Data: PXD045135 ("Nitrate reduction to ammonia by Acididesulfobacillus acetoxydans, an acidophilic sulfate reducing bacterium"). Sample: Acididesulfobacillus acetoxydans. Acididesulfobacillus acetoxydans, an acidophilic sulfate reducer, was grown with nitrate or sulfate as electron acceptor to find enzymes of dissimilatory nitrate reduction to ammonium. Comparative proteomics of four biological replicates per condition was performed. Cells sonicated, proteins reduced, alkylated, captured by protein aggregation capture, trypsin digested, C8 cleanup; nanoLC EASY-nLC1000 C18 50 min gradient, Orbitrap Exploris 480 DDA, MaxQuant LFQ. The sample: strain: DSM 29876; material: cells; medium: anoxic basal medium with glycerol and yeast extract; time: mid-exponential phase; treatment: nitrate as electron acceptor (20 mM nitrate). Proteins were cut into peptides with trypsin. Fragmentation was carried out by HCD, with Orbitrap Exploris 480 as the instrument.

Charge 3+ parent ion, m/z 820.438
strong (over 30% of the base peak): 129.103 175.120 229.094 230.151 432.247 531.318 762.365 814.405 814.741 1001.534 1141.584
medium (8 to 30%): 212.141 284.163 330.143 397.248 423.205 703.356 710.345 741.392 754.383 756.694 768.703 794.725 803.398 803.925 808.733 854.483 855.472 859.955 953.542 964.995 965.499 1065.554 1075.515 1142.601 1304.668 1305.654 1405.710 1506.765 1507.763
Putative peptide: NNTKPSVIVTTYNN[Ammonia-loss]GKVDVPSTK [0.35] or NNTKPSVIVTTYN[Ammonia-loss]NGKVDVPSTK [0.35] or something unlisted [0.30]
These differ only in where the modification sits.
Neutral mass: 2458.292 Da
Labelled peaks (first sequence):
129.103,y1-H2O
229.094,b2
230.151,y2-H2O
284.163,internal-PSV
330.143,b3
397.248,internal-PSVI
432.247,y4
531.318,y5
703.356,y13^2
741.392,b7
854.483,b8
859.955,y16^2
953.542,b9
964.995,b18^2
965.499,b18^2+i
1001.534,y19^2
1141.584,y11
1304.668,y12
1405.710,y13
1506.765,y14
1507.763,y14+i